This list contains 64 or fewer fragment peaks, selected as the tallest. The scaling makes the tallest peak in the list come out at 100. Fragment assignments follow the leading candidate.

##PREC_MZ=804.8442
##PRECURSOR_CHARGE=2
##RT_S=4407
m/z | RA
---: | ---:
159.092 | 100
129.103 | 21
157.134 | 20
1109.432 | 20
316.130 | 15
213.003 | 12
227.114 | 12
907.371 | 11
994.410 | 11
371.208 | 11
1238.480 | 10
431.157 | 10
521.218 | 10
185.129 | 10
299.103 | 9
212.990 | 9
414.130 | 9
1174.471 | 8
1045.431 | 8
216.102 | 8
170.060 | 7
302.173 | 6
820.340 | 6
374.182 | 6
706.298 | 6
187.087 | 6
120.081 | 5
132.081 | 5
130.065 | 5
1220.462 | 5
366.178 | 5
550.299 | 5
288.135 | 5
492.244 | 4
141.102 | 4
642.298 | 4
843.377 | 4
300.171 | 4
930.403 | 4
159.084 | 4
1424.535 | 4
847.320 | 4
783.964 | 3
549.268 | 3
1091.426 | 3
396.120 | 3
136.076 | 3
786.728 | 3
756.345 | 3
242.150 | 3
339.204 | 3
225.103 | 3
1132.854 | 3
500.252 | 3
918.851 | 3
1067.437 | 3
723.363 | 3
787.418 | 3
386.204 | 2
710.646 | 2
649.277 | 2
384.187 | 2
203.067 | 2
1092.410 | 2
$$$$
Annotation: 227.114 = y2 +HA | 374.182 = y3 +F | 521.218 = y4 +M[+15.9949] | 649.277 = y5 +Q | 706.298 = y6 +G | 820.340 = y7 +N | 907.371 = y8 +S | 994.410 = y9 +S | 1109.432 = y10 +D | 1238.480 = y11 +E | 185.129 = b2 +AL | 371.208 = b3 +W | 500.252 = b4 +E | 642.298 = y6-CH4SO | 756.345 = y7-CH4SO | 843.377 = y8-CH4SO | 930.403 = y9-CH4SO | 1045.431 = y10-CH4SO | 1091.426 = y10-H2O | 1092.410 = y10-NH3 | 1174.471 = y11-CH4SO | 1220.462 = y11-H2O | 157.134 = a2 | 203.067 = internal DS | 288.135 = internal WE-CO | 300.171 = internal LW | 316.130 = internal WE | 431.157 = internal WED | 120.081 = imm(F) | 159.092 = imm(W)
Match: ALWEDSSNGQM[+15.9949]FHA - firm, 99%
Mods: oxidation on M11; Formula: C69H97N19O24S; Calculated mass: 1607.6675 Da; Precursor error: +4.0 ppm; Bonds covered: 11 of 13; Source protein: DNA (cytosine-5)-methyltransferase 1 (DNMT1, P26358); Position in protein: 781-794; Species: Homo sapiens; Precursor neutral mass: 1607.674 Da

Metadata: The sample was prepared from Homo sapiens. The sample: strain: HAP1; material: cultured cells; extract: HLA class I immunopeptides (W6/32 immunoprecipitation). Measurement was carried out with no protease digestion. Spectra were acquired by HCD fragmentation; the instrument was Q Exactive HF.